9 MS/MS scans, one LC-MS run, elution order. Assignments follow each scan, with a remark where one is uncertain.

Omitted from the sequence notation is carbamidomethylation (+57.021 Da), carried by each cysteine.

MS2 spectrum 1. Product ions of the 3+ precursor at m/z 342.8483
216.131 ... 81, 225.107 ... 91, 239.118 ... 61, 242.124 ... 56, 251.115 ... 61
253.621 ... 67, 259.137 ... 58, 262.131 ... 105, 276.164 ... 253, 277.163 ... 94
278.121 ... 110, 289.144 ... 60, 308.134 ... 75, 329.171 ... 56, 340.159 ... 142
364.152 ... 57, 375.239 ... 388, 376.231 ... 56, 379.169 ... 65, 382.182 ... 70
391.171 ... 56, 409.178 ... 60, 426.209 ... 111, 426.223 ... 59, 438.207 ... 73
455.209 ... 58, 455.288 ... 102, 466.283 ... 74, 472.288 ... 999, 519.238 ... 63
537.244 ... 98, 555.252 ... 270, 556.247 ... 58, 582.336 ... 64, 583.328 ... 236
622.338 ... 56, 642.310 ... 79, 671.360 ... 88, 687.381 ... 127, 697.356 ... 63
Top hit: TTHSQPVTR
Confidence: 90%
Peak labels:
216.131 ... 81 <?>, 225.107 ... 91 <?>, 239.118 ... 61 <?>, 242.124 ... 56 <?>, 251.115 ... 61 <?>
253.621 ... 67 <?>, 259.137 ... 58 <y2-17>, 262.131 ... 105 <?>, 276.164 ... 253 <y2>, 277.163 ... 94 <?>
278.121 ... 110 <?>, 289.144 ... 60 <?>, 308.134 ... 75 <?>, 329.171 ... 56 <?>, 340.159 ... 142 <b3>
364.152 ... 57 <?>, 375.239 ... 388 <y3>, 376.231 ... 56 <?>, 379.169 ... 65 <?>, 382.182 ... 70 <?>
391.171 ... 56 <?>, 409.178 ... 60 <b4-18>, 426.209 ... 111 <?>, 426.223 ... 59 <?>, 438.207 ... 73 <?>
455.209 ... 58 <?>, 455.288 ... 102 <?>, 466.283 ... 74 <?>, 472.288 ... 999 <y4>, 519.238 ... 63 <?>
537.244 ... 98 <b5-18>, 555.252 ... 270 <b5>, 556.247 ... 58 <?>, 582.336 ... 64 <y5-18>, 583.328 ... 236 <y5-17>
622.338 ... 56 <?>, 642.310 ... 79 <?>, 671.360 ... 88 <?>, 687.381 ... 127 <y6>, 697.356 ... 63 <?>

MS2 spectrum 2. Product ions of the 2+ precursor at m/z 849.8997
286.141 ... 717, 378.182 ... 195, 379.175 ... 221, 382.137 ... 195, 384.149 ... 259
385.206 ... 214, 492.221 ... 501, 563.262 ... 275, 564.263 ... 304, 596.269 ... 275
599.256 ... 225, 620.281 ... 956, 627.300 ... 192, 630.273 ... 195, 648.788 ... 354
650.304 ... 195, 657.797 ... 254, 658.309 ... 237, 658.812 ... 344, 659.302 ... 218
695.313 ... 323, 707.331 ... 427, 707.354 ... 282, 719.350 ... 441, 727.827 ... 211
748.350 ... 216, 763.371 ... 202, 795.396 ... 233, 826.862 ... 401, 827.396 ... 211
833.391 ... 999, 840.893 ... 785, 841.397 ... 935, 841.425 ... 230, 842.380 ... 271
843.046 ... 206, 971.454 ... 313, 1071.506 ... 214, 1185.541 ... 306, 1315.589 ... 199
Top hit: GEVVENTHNVGAGGCAK
Confidence: 99%
Peak labels:
286.141 ... 717 <b3>, 378.182 ... 195 <y3>, 379.175 ... 221 <?>, 382.137 ... 195 <?>, 384.149 ... 259 <?>
385.206 ... 214 <b4>, 492.221 ... 501 <y5>, 563.262 ... 275 <y6>, 564.263 ... 304 <?>, 596.269 ... 275 <?>
599.256 ... 225 <?>, 620.281 ... 956 <y7>, 627.300 ... 192 <?>, 630.273 ... 195 <?>, 648.788 ... 354 <y13-18(2+)>
650.304 ... 195 <?>, 657.797 ... 254 <y13(2+)>, 658.309 ... 237 <?>, 658.812 ... 344 <?>, 659.302 ... 218 <?>
695.313 ... 323 <?>, 707.331 ... 427 <y14(2+)>, 707.354 ... 282 <?>, 719.350 ... 441 <y8>, 727.827 ... 211 <?>
748.350 ... 216 <y15-17(2+)>, 763.371 ... 202 <?>, 795.396 ... 233 <?>, 826.862 ... 401 <?>, 827.396 ... 211 <?>
833.391 ... 999 <y9>, 840.893 ... 785 <parent-18(2+)>, 841.397 ... 935 <parent-18(2+)+i>, 841.425 ... 230 <?>, 842.380 ... 271 <?>
843.046 ... 206 <?>, 971.454 ... 313 <?>, 1071.506 ... 214 <y11>, 1185.541 ... 306 <y12>, 1315.589 ... 199 <?>

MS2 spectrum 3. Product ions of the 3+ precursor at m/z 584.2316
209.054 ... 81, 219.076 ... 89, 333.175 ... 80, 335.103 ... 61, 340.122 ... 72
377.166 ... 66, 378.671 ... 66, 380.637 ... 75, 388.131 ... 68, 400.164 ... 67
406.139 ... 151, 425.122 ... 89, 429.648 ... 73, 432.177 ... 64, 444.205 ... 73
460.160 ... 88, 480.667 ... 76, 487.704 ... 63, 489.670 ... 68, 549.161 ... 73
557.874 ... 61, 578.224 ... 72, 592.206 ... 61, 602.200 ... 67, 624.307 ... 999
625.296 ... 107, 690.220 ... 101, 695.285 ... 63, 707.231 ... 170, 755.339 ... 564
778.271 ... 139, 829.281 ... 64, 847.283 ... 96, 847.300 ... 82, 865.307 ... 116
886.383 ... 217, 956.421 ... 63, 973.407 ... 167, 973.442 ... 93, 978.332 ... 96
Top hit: ADGESCSASMMYQEGK
Confidence: 90%
Peak labels:
209.054 ... 81 <?>, 219.076 ... 89 <?>, 333.175 ... 80 <y3>, 335.103 ... 61 <internal SCS>, 340.122 ... 72 <?>
377.166 ... 66 <?>, 378.671 ... 66 <?>, 380.637 ... 75 <?>, 388.131 ... 68 <?>, 400.164 ... 67 <?>
406.139 ... 151 <internal SCSA>, 425.122 ... 89 <?>, 429.648 ... 73 <?>, 432.177 ... 64 <?>, 444.205 ... 73 <y4-17>
460.160 ... 88 <b5>, 480.667 ... 76 <?>, 487.704 ... 63 <?>, 489.670 ... 68 <?>, 549.161 ... 73 <?>
557.874 ... 61 <?>, 578.224 ... 72 <parent-18(3+)>, 592.206 ... 61 <?>, 602.200 ... 67 <?>, 624.307 ... 999 <y5>
625.296 ... 107 <?>, 690.220 ... 101 <?>, 695.285 ... 63 <?>, 707.231 ... 170 <b7>, 755.339 ... 564 <y6>
778.271 ... 139 <b8>, 829.281 ... 64 <?>, 847.283 ... 96 <b9-18>, 847.300 ... 82 <?>, 865.307 ... 116 <b9>
886.383 ... 217 <y7>, 956.421 ... 63 <?>, 973.407 ... 167 <y8>, 973.442 ... 93 <?>, 978.332 ... 96 <b10-18>

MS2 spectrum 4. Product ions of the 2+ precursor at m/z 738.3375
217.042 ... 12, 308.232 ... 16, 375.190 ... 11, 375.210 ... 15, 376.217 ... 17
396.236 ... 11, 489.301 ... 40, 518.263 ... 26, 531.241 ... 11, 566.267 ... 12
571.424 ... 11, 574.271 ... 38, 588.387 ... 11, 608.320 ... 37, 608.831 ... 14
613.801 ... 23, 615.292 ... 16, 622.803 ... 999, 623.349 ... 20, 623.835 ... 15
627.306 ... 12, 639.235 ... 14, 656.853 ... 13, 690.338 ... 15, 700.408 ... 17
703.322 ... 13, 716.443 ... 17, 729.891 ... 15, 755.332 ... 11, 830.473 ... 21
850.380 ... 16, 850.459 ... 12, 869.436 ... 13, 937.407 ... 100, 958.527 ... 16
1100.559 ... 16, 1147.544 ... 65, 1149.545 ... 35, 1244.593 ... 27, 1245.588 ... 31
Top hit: ACPPLSCSLDEAR
Confidence: 90%
Peak labels:
217.042 ... 12 <?>, 308.232 ... 16 <?>, 375.190 ... 11 <?>, 375.210 ... 15 <?>, 376.217 ... 17 <?>
396.236 ... 11 <?>, 489.301 ... 40 <?>, 518.263 ... 26 <?>, 531.241 ... 11 <?>, 566.267 ... 12 <?>
571.424 ... 11 <?>, 574.271 ... 38 <y10(2+)>, 588.387 ... 11 <?>, 608.320 ... 37 <?>, 608.831 ... 14 <?>
613.801 ... 23 <y11-18(2+)>, 615.292 ... 16 <?>, 622.803 ... 999 <y11(2+)>, 623.349 ... 20 <?>, 623.835 ... 15 <?>
627.306 ... 12 <?>, 639.235 ... 14 <?>, 656.853 ... 13 <?>, 690.338 ... 15 <y6>, 700.408 ... 17 <?>
703.322 ... 13 <?>, 716.443 ... 17 <?>, 729.891 ... 15 <?>, 755.332 ... 11 <?>, 830.473 ... 21 <?>
850.380 ... 16 <y7>, 850.459 ... 12 <?>, 869.436 ... 13 <?>, 937.407 ... 100 <y8>, 958.527 ... 16 <?>
1100.559 ... 16 <?>, 1147.544 ... 65 <y10>, 1149.545 ... 35 <?>, 1244.593 ... 27 <y11>, 1245.588 ... 31 <y11+i>
Likely also present: FLEQQNQVLQTK [z=2] - y3 376.217, y4 489.301, b4 518.263, y7 830.473, y8 958.527

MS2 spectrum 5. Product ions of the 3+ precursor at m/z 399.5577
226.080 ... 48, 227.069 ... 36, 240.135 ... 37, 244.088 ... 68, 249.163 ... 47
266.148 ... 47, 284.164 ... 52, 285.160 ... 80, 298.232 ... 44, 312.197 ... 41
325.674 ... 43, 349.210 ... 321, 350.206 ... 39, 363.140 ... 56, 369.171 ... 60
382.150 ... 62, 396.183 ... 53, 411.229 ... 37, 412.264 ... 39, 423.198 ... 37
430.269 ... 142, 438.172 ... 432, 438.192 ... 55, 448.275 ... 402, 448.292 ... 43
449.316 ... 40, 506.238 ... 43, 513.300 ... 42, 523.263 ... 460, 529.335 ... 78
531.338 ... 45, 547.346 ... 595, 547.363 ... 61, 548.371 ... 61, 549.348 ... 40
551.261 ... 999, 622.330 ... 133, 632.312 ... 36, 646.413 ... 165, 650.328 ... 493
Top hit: HQDGLVVVTTK
Confidence: 99%
Peak labels:
226.080 ... 48 <?>, 227.069 ... 36 <?>, 240.135 ... 37 <?>, 244.088 ... 68 <?>, 249.163 ... 47 <?>
266.148 ... 47 <?>, 284.164 ... 52 <?>, 285.160 ... 80 <?>, 298.232 ... 44 <?>, 312.197 ... 41 <?>
325.674 ... 43 <?>, 349.210 ... 321 <y3>, 350.206 ... 39 <?>, 363.140 ... 56 <b3-18>, 369.171 ... 60 <?>
382.150 ... 62 <?>, 396.183 ... 53 <?>, 411.229 ... 37 <?>, 412.264 ... 39 <?>, 423.198 ... 37 <?>
430.269 ... 142 <y4-18>, 438.172 ... 432 <b4>, 438.192 ... 55 <?>, 448.275 ... 402 <y4>, 448.292 ... 43 <?>
449.316 ... 40 <?>, 506.238 ... 43 <?>, 513.300 ... 42 <?>, 523.263 ... 460 <a5>, 529.335 ... 78 <y5-18>
531.338 ... 45 <?>, 547.346 ... 595 <y5>, 547.363 ... 61 <?>, 548.371 ... 61 <?>, 549.348 ... 40 <?>
551.261 ... 999 <b5>, 622.330 ... 133 <a6>, 632.312 ... 36 <b6-18>, 646.413 ... 165 <y6>, 650.328 ... 493 <b6>

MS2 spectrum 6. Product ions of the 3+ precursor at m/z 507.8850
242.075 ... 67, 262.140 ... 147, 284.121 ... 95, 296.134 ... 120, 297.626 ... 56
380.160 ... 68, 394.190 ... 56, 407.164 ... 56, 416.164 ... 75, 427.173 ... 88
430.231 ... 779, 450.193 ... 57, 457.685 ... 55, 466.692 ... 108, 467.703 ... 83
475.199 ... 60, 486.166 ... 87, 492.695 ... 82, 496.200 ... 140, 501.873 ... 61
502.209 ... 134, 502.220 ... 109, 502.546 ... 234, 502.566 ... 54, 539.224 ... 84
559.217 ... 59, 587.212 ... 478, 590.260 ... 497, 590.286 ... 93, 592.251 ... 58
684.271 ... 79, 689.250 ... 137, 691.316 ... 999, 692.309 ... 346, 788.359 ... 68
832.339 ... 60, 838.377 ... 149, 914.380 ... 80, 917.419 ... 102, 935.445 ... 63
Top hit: TGHMCPFTCPADK
Confidence: 99%
Peak labels:
242.075 ... 67 <?>, 262.140 ... 147 <y2>, 284.121 ... 95 <?>, 296.134 ... 120 <b3>, 297.626 ... 56 <?>
380.160 ... 68 <?>, 394.190 ... 56 <?>, 407.164 ... 56 <b7-18(2+)>, 416.164 ... 75 <b7(2+)>, 427.173 ... 88 <b4>
430.231 ... 779 <y4>, 450.193 ... 57 <?>, 457.685 ... 55 <b8-18(2+)>, 466.692 ... 108 <b8(2+)>, 467.703 ... 83 <?>
475.199 ... 60 <?>, 486.166 ... 87 <?>, 492.695 ... 82 <?>, 496.200 ... 140 <?>, 501.873 ... 61 <parent-18(3+)>
502.209 ... 134 <parent-17(3+)>, 502.220 ... 109 <?>, 502.546 ... 234 <parent-17(3+)+i>, 502.566 ... 54 <?>, 539.224 ... 84 <y9-18(2+)>
559.217 ... 59 <a5>, 587.212 ... 478 <b5>, 590.260 ... 497 <y5>, 590.286 ... 93 <?>, 592.251 ... 58 <?>
684.271 ... 79 <b6>, 689.250 ... 137 <?>, 691.316 ... 999 <y6>, 692.309 ... 346 <?>, 788.359 ... 68 <?>
832.339 ... 60 <?>, 838.377 ... 149 <y7>, 914.380 ... 80 <b8-18>, 917.419 ... 102 <y8-18>, 935.445 ... 63 <y8>

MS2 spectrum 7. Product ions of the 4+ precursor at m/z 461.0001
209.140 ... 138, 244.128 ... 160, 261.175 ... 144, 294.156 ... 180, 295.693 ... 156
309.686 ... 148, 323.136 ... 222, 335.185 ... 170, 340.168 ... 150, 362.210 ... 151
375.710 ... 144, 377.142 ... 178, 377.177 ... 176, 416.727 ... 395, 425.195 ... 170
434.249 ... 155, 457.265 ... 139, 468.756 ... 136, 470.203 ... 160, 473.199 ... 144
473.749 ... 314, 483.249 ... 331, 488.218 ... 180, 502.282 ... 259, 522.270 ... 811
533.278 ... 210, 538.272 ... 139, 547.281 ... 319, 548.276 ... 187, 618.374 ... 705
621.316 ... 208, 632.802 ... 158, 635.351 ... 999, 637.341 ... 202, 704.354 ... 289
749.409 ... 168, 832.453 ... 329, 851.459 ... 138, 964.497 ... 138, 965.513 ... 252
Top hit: KPVHGVMTNEIIFNNK
Confidence: 90%
Peak labels:
209.140 ... 138 <?>, 244.128 ... 160 <y2-17>, 261.175 ... 144 <?>, 294.156 ... 180 <internal VHG>, 295.693 ... 156 <?>
309.686 ... 148 <b6(2+)>, 323.136 ... 222 <?>, 335.185 ... 170 <?>, 340.168 ... 150 <?>, 362.210 ... 151 <?>
375.710 ... 144 <?>, 377.142 ... 178 <?>, 377.177 ... 176 <?>, 416.727 ... 395 <b8-18(2+)>, 425.195 ... 170 <internal HGVM>
434.249 ... 155 <?>, 457.265 ... 139 <?>, 468.756 ... 136 <?>, 470.203 ... 160 <?>, 473.199 ... 144 <?>
473.749 ... 314 <b9-18(2+)>, 483.249 ... 331 <?>, 488.218 ... 180 <?>, 502.282 ... 259 <b5-17>, 522.270 ... 811 <y4>
533.278 ... 210 <?>, 538.272 ... 139 <b10-18(2+)>, 547.281 ... 319 <b10(2+)>, 548.276 ... 187 <?>, 618.374 ... 705 <b6>
621.316 ... 208 <internal PVHGVM>, 632.802 ... 158 <?>, 635.351 ... 999 <y5>, 637.341 ... 202 <?>, 704.354 ... 289 <?>
749.409 ... 168 <b7>, 832.453 ... 329 <b8-18>, 851.459 ... 138 <?>, 964.497 ... 138 <b9>, 965.513 ... 252 <?>

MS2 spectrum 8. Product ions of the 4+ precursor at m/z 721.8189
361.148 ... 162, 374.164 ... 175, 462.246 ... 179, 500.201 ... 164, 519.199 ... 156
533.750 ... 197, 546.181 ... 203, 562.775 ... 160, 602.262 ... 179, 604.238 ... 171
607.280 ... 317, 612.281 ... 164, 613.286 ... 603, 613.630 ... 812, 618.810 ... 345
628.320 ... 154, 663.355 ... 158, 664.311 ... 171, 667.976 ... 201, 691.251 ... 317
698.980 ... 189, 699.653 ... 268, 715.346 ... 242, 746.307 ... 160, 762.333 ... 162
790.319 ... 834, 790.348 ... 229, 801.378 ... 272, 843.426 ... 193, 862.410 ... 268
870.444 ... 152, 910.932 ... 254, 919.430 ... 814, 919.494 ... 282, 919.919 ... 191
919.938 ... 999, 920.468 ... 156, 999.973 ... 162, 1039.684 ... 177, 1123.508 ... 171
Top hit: WSCQEVPCPGTCSVLGGAHFSTFDGK
Confidence: 90%
Peak labels:
361.148 ... 162 <?>, 374.164 ... 175 <?>, 462.246 ... 179 <?>, 500.201 ... 164 <?>, 519.199 ... 156 <?>
533.750 ... 197 <y10(2+)>, 546.181 ... 203 <?>, 562.775 ... 160 <?>, 602.262 ... 179 <internal PGTCSV>, 604.238 ... 171 <?>
607.280 ... 317 <?>, 612.281 ... 164 <?>, 613.286 ... 603 <y18(3+)>, 613.630 ... 812 <?>, 618.810 ... 345 <y12(2+)>
628.320 ... 154 <?>, 663.355 ... 158 <?>, 664.311 ... 171 <?>, 667.976 ... 201 <?>, 691.251 ... 317 <b5>
698.980 ... 189 <y20(3+)>, 699.653 ... 268 <?>, 715.346 ... 242 <?>, 746.307 ... 160 <?>, 762.333 ... 162 <?>
790.319 ... 834 <b6>, 790.348 ... 229 <?>, 801.378 ... 272 <y7>, 843.426 ... 193 <?>, 862.410 ... 268 <?>
870.444 ... 152 <?>, 910.932 ... 254 <?>, 919.430 ... 814 <y18(2+)>, 919.494 ... 282 <?>, 919.919 ... 191 <?>
919.938 ... 999 <y18(2+)+i>, 920.468 ... 156 <?>, 999.973 ... 162 <?>, 1039.684 ... 177 <?>, 1123.508 ... 171 <y11>

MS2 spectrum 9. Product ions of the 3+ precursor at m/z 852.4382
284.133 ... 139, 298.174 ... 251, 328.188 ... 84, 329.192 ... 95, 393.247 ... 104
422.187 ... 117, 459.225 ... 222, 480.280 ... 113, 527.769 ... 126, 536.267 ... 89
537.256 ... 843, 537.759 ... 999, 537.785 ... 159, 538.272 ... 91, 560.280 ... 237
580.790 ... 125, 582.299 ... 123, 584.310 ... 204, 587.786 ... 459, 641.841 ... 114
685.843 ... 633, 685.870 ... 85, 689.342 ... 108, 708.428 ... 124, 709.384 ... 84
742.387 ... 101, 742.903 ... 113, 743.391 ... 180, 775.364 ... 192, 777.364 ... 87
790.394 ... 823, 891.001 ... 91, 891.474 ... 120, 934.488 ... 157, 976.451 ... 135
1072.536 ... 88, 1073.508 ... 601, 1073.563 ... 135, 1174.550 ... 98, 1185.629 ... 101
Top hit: none found

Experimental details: Species listed for the study: Homo sapiens and Sus scrofa domesticus. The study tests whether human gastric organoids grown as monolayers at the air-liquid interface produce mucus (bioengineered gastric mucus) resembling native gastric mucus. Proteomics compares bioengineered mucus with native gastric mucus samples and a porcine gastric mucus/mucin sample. The proteins had been digested by trypsin. Acquisition was done on Bruker Daltonics timsTOF series.